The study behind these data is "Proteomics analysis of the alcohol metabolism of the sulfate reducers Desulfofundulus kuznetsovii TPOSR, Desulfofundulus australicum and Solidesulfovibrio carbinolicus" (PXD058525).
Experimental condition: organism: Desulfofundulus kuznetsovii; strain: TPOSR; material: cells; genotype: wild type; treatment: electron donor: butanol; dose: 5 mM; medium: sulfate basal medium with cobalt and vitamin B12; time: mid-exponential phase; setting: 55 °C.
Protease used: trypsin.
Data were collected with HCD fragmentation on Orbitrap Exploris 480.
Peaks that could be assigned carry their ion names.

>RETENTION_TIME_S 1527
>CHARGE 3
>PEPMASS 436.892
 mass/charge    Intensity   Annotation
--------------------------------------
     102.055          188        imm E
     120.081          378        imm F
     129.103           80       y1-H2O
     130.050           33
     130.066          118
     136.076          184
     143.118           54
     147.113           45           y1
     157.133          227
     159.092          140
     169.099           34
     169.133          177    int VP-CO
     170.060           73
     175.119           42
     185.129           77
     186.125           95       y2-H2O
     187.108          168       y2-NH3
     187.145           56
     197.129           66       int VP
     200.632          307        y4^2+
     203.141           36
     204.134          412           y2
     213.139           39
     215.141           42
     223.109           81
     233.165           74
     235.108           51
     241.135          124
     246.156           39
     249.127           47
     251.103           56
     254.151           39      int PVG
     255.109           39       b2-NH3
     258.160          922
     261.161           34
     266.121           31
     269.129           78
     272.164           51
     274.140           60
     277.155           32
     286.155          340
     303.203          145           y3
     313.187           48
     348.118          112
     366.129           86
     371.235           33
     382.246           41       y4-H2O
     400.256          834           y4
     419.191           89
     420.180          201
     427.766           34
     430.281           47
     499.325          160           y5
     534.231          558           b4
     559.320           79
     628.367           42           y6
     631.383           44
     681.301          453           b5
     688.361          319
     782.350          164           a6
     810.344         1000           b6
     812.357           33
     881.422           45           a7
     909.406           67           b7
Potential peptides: {"DRFDFEVPVGK": "99%"}
Modifications: none
Theoretical neutral mass: 1307.6510 Da
Precursor neutral mass: 1307.654 Da
Peptide ends: one end was not made by the enzyme
Residues whose order the peaks leave open: D1-D4